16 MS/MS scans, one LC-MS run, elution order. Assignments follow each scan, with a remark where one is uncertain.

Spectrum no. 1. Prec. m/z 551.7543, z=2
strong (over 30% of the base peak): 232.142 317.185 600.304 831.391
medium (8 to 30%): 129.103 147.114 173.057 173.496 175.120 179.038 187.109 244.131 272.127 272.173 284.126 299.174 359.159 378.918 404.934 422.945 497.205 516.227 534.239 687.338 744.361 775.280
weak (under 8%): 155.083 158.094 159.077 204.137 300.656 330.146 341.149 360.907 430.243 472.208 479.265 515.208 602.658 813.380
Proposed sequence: DGVSGSPGEP[+15.9949]GK, favoured, 75%
Marked peaks:
317.185 → y3+
831.391 → y9+
600.304 → y6+
744.361 → y8+
173.057 → b2+
244.131 → a3+
272.127 → b3+
284.126 → int(PGE)
129.103 → y1-H2O+
687.338 → y7+
299.174 → y3-H2O+
147.114 → y1+
187.109 → y2-NH3+
359.159 → b4+
204.137 → y2+
813.380 → y9-H2O+
300.656 → y6++
155.083 → int(PG)
341.149 → b4-H2O+

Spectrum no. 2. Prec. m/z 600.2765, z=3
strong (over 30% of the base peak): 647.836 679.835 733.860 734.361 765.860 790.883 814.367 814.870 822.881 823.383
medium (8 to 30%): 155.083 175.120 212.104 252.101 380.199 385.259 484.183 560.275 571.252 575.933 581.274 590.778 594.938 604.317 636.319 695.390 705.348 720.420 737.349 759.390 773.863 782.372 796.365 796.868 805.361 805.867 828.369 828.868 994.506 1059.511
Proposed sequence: GPNGDSGRP[+15.9949]GEP[+15.9949]GLM[+15.9949]GPR, outside chance, 30%; or GPNGDSGRP[+15.9949]GEP[+15.9949]GLMGP[+15.9949]R, outside chance, 5%
Localization is not certain.
Marked peaks for the first candidate:
790.883 → y16-CH4SO++
823.383 → y16++ iso1
734.361 → y15-CH4SO++ iso1
733.860 → y15-CH4SO++
765.860 → y15++
679.835 → y13++
822.881 → y16++
647.836 → y13-CH4SO++
814.870 → y16-NH3++ iso1
814.367 → y16-NH3++
737.349 → y14++
705.348 → y14-CH4SO++
155.083 → b2+
695.390 → y7-CH4SO+
759.390 → y7+
175.120 → y1+
581.274 → y17+++
380.199 → y7++
636.319 → y12++
994.506 → y10-CH4SO+
604.317 → y12-CH4SO++
252.101 → b3-NH3+

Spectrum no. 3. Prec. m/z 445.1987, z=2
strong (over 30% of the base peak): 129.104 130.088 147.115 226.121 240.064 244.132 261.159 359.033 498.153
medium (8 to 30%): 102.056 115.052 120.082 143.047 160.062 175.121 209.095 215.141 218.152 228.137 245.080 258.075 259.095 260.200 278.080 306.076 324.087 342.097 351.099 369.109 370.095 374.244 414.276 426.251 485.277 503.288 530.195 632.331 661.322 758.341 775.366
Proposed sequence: [+27.9949]-NDEELNK, favoured, 80%
Marked peaks:
129.104 → y1-H2O+
240.064 → b2-H2O+
261.159 → y2+
147.115 → y1+
130.088 → y1-NH3+
244.132 → y2-NH3+
498.153 → b4-H2O+
374.244 → y3+
143.047 → b1+
258.075 → b2+
369.109 → b3-H2O+
503.288 → y4+
102.056 → immonium E
485.277 → y4-H2O+
370.095 → b3-NH3+
115.052 → a1+
259.095 → int(EE)
245.080 → int(DE)
632.331 → y5+
228.137 → int(LN)

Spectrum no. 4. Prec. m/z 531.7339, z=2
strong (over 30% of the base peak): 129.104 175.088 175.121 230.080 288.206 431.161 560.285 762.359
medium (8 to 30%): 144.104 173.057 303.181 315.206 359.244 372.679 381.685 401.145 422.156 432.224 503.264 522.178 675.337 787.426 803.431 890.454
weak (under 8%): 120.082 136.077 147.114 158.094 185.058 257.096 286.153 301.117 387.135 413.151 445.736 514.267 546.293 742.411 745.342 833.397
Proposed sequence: DGGAW[+15.9949]GAEQR, probable, 90%
Marked peaks:
560.285 → y5+
762.359 → y6+
230.080 → b3+
175.121 → y1+
372.679 → y6-H2O++
303.181 → y2+
173.057 → b2+
503.264 → y4+
432.224 → y3+
381.685 → y6++
301.117 → b4+
833.397 → y7+
286.153 → y2-NH3+
158.094 → y1-NH3+
745.342 → y6-NH3+

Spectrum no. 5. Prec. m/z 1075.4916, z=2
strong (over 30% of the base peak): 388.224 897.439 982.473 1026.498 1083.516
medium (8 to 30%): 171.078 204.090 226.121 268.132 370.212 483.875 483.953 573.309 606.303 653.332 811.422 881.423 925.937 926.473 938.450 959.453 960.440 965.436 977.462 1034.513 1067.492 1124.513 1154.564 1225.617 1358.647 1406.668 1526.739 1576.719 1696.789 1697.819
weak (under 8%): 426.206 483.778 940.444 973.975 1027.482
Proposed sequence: GEP[+15.9949]GPP[+15.9949]GPAGFAGPP[+15.9949]GADGQP[+15.9949]GAK, outside chance, 35%
Marked peaks:
982.473 → y22++
897.439 → y20++
388.224 → y4+
1083.516 → y12+
1026.498 → y11+
171.078 → int(P[+15.9949]G)
1154.564 → y13+
573.309 → y6+
1358.647 → y15+
1067.492 → b12+
226.121 → int(GPA)
1526.739 → y17+
1696.789 → y19+
925.937 → y21++
1124.513 → b13+
370.212 → y4-H2O+
268.132 → int(P[+15.9949]GP)

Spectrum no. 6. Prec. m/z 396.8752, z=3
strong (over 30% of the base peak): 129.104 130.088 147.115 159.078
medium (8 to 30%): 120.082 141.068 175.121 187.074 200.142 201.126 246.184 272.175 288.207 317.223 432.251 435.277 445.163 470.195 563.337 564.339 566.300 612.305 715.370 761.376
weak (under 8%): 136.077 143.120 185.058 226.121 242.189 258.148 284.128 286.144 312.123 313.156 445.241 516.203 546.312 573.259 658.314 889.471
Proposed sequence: DALKDS[+27.9949]VDAVK, probable, 85%
Marked peaks:
129.104 → y1-H2O+
159.078 → a2+
147.115 → y1+
130.088 → y1-NH3+
432.251 → y4+
761.376 → y7+
187.074 → b2+
246.184 → y2+
317.223 → y3+
445.163 → int(DS[+27.9949]VD)
445.241 → y8++
658.314 → b6+
889.471 → y8+
242.189 → int(LK)
286.144 → int(VDA)

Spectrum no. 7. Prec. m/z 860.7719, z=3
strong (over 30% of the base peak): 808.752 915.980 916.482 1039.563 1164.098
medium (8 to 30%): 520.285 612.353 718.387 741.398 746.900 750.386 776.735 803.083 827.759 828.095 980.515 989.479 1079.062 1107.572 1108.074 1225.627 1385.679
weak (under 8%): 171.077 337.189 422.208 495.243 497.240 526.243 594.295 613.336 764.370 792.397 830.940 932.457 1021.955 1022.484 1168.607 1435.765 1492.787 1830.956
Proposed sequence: VGPP[+15.9949]GPTGAP[+15.9949]GPAGPLGEP[+15.9949]GKEGPP[+15.9949]GLR, outside chance, 35%
Marked peaks:
808.752 → y26+++
916.482 → y19++ iso1
1039.563 → y10+
915.980 → y19++
1164.098 → y25++
520.285 → y10++
1225.627 → y12+
828.095 → y27+++ iso1
612.353 → y6+
1079.062 → y23++
1108.074 → y24++ iso1
741.398 → y7+
746.900 → y15++
750.386 → b9+
718.387 → y14++
827.759 → y27+++
1107.572 → y24++
1435.765 → y14+
830.940 → y17++
1830.956 → y19+
497.240 → int(P[+15.9949]GPTGA)
1492.787 → y15+
1168.607 → y11+
171.077 → int(P[+15.9949]G)

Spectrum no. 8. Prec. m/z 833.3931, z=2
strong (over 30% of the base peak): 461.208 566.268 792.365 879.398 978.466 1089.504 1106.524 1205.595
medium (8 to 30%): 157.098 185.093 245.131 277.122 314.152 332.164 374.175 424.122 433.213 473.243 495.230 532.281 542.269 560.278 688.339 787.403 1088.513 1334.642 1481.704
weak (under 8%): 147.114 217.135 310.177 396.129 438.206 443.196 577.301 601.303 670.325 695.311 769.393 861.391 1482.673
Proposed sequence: SPFEVQVSPEAGM[+31.9898]QK, probable, 90%
Marked peaks:
879.398 → y8+
792.365 → y7+
978.466 → y9+
461.208 → b4+
1205.595 → y11+
1089.504 → y10-NH3+
1106.524 → y10+
566.268 → y5+
560.278 → b5+
332.164 → b3+
495.230 → y4+
374.175 → int(PFE)
1334.642 → y12+
157.098 → a2+
185.093 → b2+
688.339 → b6+
277.122 → int(FE)
314.152 → b3-H2O+
1481.704 → y13+
532.281 → a5+
473.243 → int(PFEV)
787.403 → b7+
433.213 → a4+
542.269 → b5-H2O+
1088.513 → y10-H2O+
245.131 → int(PF)
217.135 → int(PF-CO)
443.196 → b4-H2O+
147.114 → y1+
670.325 → b6-H2O+
769.393 → b7-H2O+
861.391 → y8-H2O+
438.206 → y3+
601.303 → int(PFEVQ)
695.311 → y6+

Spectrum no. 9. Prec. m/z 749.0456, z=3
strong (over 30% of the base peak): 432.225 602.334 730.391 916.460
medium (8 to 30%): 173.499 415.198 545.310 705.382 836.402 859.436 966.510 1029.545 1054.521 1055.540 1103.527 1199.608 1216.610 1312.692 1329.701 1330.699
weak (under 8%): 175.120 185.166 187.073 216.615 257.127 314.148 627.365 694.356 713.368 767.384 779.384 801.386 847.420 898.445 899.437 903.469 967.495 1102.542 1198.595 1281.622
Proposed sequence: GAQGPP[+15.9949]GPTGPP[+15.9949]GLIGEQGIP[+15.9949]GSR, favoured, 65%
Marked peaks:
432.225 → y4+
916.460 → y9+
602.334 → y6+
730.391 → y7+
1216.610 → b14+
1103.527 → b13+
1029.545 → y10+
415.198 → y4-NH3+
859.436 → y8+
966.510 → y20++
836.402 → b10+
705.382 → y14++
1199.608 → b14-H2O+ iso1
1312.692 → y13+
1330.699 → b15+ iso1
1329.701 → b15+
545.310 → y5+
175.120 → y1+
1198.595 → b14-H2O+
314.148 → b4+
899.437 → y9-NH3+
713.368 → y7-NH3+
187.073 → int(GE)
779.384 → b9+
216.615 → y4++
257.127 → b3+
898.445 → y9-H2O+

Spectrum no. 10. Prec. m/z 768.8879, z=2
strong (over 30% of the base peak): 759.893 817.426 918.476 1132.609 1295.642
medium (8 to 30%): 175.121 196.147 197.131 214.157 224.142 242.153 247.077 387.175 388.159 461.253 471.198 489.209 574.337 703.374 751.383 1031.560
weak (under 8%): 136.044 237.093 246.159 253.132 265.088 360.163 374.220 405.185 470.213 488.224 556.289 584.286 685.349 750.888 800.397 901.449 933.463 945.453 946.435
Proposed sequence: QLM[+31.9898]TLTNELSQAR, probable, 90%
Marked peaks:
918.476 → y8+
759.893 → precursor-H2O++
1295.642 → y11+
817.426 → y7+
1132.609 → y10+
1031.560 → y9+
388.159 → b3-NH3+
574.337 → y5+
461.253 → y4+
214.157 → a2+
489.209 → b4-NH3+
175.121 → y1+
242.153 → b2+
224.142 → b2-H2O+
387.175 → b3-H2O+
247.077 → int(M[+31.9898]T-H2O)
901.449 → y8-NH3+
800.397 → y7-NH3+
374.220 → y3+
246.159 → y2+
946.435 → b8-NH3+
488.224 → b4-H2O+
237.093 → int(M[+31.9898]T-CO)
405.185 → b3+
265.088 → int(M[+31.9898]T)
945.453 → b8-H2O+

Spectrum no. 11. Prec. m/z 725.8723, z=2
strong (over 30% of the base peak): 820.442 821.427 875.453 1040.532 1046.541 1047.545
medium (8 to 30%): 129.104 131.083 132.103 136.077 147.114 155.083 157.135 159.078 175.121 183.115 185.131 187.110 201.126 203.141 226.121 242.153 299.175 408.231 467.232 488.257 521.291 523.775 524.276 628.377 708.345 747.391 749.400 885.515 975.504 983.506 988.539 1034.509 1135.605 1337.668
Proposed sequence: IN[+0.9840]SFIQNAIC[+58.0055]LR, probable, 95%
Marked peaks:
875.453 → y7+
988.539 → y8+
747.391 → y6+
201.126 → a2+
175.121 → y1+
1135.605 → y9+
1337.668 → y11+

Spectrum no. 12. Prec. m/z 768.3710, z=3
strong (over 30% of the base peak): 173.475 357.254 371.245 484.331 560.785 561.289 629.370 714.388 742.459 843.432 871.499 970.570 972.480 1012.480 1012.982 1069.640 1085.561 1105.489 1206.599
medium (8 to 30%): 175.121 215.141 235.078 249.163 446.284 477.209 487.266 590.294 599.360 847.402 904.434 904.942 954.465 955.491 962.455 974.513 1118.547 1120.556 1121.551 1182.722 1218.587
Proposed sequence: AM[+31.9898]ELLQEEELIEEDDIPVR, probable, 90%
Marked peaks:
972.480 → y8+
371.245 → y3+
843.432 → y7+
484.331 → y4+
1085.561 → y9+
714.388 → y6+
1105.489 → b9+
954.465 → y8-H2O+
477.209 → b4+
175.121 → y1+
590.294 → b5+
847.402 → b7+
599.360 → y5+
235.078 → b2+

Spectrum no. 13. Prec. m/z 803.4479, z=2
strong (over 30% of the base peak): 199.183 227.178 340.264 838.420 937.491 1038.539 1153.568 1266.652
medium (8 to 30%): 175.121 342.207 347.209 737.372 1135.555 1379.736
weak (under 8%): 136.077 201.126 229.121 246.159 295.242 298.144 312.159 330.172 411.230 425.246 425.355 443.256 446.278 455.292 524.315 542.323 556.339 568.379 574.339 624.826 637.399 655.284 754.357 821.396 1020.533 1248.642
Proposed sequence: LLLLDTVTM[+31.9898]QVTAR, probable, 90%
Marked peaks:
1153.568 → y10+
227.178 → b2+
838.420 → y7+
1266.652 → y11+
1038.539 → y9+
199.183 → a2+
340.264 → b3+
937.491 → y8+
1379.736 → y12+
347.209 → y3+
737.372 → y6+
1135.555 → y10-H2O+
175.121 → y1+
342.207 → int(LLD)
574.339 → y5+
246.159 → y2+
1248.642 → y11-H2O+
446.278 → y4+
455.292 → int(LLLD)
443.256 → int(LLDT)
330.172 → int(LDT)
312.159 → int(LDT-H2O)
201.126 → int(TV)
1020.533 → y9-H2O+
229.121 → int(LD)
568.379 → b5+
821.396 → y7-NH3+
624.826 → y11-H2O++

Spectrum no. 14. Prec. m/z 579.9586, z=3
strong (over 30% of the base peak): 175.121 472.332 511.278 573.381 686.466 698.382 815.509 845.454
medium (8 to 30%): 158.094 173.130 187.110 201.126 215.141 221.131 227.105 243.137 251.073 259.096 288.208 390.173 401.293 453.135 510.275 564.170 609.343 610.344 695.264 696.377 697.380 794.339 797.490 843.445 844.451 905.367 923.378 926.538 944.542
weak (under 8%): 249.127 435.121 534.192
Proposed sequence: LESM[+31.9898]SDVEELTALLR, probable, 85%
Marked peaks:
573.381 → y5+
472.332 → y4+
686.466 → y6+
175.121 → y1+
815.509 → y7+
401.293 → y3+
215.141 → a2+
695.264 → b6+
288.208 → y2+
453.135 → int(SM[+31.9898]SD)
251.073 → int(SM[+31.9898])
243.137 → b2+
926.538 → y8-H2O+
923.378 → b8+
794.339 → b7+
259.096 → int(EE)
158.094 → y1-NH3+
905.367 → b8-H2O+

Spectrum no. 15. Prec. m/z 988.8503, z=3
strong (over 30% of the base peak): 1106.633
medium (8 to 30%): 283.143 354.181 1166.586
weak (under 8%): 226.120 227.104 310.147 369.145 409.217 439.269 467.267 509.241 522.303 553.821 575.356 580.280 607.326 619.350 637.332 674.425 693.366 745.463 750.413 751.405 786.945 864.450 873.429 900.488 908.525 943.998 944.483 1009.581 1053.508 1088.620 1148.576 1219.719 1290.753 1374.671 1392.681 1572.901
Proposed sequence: DKYLVW[+31.9898]ESLPEPGQAIPTYAVTSVLR, uncertain, 40%
Marked peaks:
1106.633 → y10+
1166.586 → b9+
354.181 → int(PGQA)
283.143 → int(PGQ)
1392.681 → b11+
553.821 → y10++
1219.719 → y11+
908.525 → y8+
1290.753 → y12+
745.463 → y7+
467.267 → int(PGQAI)
580.280 → int(PEPGQA)
873.429 → b15++
786.945 → y15++
674.425 → y6+
1088.620 → y10-H2O+
1009.581 → y9+
227.104 → b2-NH3+
619.350 → b5+
226.120 → b2-H2O+
1148.576 → b9-H2O+
1053.508 → b8+
509.241 → int(PEPGQ)
1374.671 → b11-H2O+
575.356 → y5+
1572.901 → y15+

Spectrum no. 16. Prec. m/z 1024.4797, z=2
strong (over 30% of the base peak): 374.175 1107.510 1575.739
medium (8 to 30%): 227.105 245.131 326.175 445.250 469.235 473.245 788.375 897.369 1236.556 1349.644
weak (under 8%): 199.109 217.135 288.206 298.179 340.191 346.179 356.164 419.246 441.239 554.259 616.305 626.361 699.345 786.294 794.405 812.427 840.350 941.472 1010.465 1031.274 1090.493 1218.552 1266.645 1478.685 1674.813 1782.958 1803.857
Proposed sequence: FPEVPELEPLGP[+15.9949]M[+15.9949]C[+58.0055]PFR, favoured, 70%
Marked peaks:
1575.739 → y13+
1107.510 → y9+
374.175 → b3+
445.250 → a4+
473.245 → b4+
326.175 → int(PEV)
227.105 → int(PE)
1236.556 → y10+
245.131 → b2+
897.369 → y7+
1349.644 → y11+
469.235 → int(PELE)
788.375 → y13++
217.135 → a2+
340.191 → int(PEL)
941.472 → b8+
840.350 → y6+
199.109 → int(PE-CO)
1674.813 → y14+
356.164 → b3-H2O+
1478.685 → y12+
554.259 → y9++
1803.857 → y15+
1010.465 → y8+
1218.552 → y10-H2O+
346.179 → a3+
1090.493 → y9-NH3+
812.427 → b7+
419.246 → y3+
699.345 → b6+

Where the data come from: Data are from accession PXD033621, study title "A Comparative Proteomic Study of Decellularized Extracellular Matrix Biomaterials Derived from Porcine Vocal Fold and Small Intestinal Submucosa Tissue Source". The sample is from Sus scrofa. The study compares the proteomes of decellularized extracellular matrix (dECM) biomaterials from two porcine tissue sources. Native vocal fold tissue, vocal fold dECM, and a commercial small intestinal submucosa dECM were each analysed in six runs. Enzyme: trypsin. MS used: Orbitrap Fusion.